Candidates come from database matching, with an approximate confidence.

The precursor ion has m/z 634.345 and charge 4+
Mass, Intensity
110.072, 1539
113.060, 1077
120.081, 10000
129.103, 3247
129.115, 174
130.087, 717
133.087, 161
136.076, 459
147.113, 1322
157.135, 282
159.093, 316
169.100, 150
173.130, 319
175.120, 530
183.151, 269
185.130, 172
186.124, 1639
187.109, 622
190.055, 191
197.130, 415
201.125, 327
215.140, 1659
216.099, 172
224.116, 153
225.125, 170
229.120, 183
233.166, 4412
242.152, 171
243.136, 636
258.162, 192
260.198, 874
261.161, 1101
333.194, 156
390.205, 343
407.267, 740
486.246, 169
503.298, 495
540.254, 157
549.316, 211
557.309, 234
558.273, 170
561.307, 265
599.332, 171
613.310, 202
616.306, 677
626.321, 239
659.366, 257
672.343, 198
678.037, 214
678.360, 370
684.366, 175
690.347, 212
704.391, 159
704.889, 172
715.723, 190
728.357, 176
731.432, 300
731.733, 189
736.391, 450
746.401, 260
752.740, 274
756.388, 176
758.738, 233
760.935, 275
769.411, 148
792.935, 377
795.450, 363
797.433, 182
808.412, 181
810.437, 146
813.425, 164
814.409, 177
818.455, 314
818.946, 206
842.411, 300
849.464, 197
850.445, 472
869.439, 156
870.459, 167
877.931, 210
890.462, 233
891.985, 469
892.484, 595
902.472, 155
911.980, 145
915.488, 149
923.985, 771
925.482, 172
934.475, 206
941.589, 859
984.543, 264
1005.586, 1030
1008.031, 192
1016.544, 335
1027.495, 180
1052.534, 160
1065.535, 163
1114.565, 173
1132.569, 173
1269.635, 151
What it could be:
1. FLEIGKFDLSQNHPLGM[+15.9949]AIFLK (0.99)
Modifications: oxidation on M17
Formula: C119H184N28O31S
Theoretical neutral mass: 2533.3403 Da
Matched intensity: 75%
Cleavages seen: 13 of 21
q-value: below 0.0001
Source protein: Fatty acid synthase (FASN, P49327)
Protein's organism: Homo sapiens
Observed mass: 2533.351 Da
Order not fixed by the main ion series: F1-L2, G5-K6, S10-H13, P14-L15, G16-A18
Labelled peaks: 120.081 is F immonium | 233.166 is a2 | 129.103 is y1-H2O | 215.140 is int LE-CO | 186.124 is int GK | 110.072 is H immonium | 147.113 is y1 | 261.161 is b2 | 1005.586 is y9 | 260.198 is y2 | 941.589 is y9-CH4SO | 923.985 is y16(2+) | 407.267 is y3 | 130.087 is y1-NH3 | 243.136 is int LE | 892.484 is y16-CH4SO(2+) isotope | 503.298 is y9(2+) | 850.445 is y15(2+) | 891.985 is y16-CH4SO(2+) | 736.391 is y13(2+) | 792.935 is y14(2+) | 795.450 is y7 | 390.205 is b3 | 1016.544 is y18(2+) | 201.125 is int LS | 173.130 is int LS-CO | 818.455 is b7-NH3 | 157.135 is int AI-CO | 760.935 is y14-CH4SO(2+) | 984.543 is y18-CH4SO(2+) | 890.462 is b16-NH3(2+) | 758.738 is y20(3+) | 678.037 is y18(3+) | 672.343 is b18(3+) | 1008.031 is y18-NH3(2+) | 715.723 is y19(3+) | 229.120 is int DL | 756.388 is b13-H2O(2+) | 684.366 is y12-NH3(2+) | 185.130 is int AI | 216.099 is int SQ | 704.889 is y13-CH4SO(2+) isotope | 225.125 is int LE-H2O | 870.459 is b15(2+) | 704.391 is y13-CH4SO(2+) | 333.194 is int GKF

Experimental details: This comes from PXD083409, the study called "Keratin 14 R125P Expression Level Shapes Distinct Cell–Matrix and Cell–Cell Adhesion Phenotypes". Origin (species): Homo sapiens. Experimental condition: material: integrin adhesion complexes from keratinocytes; time: 72 h culture; extract: DTBP-crosslinked integrin adhesion complex isolation, in-gel trypsin digestion. Proteolysis: trypsin. Data acquired on Q Exactive HF.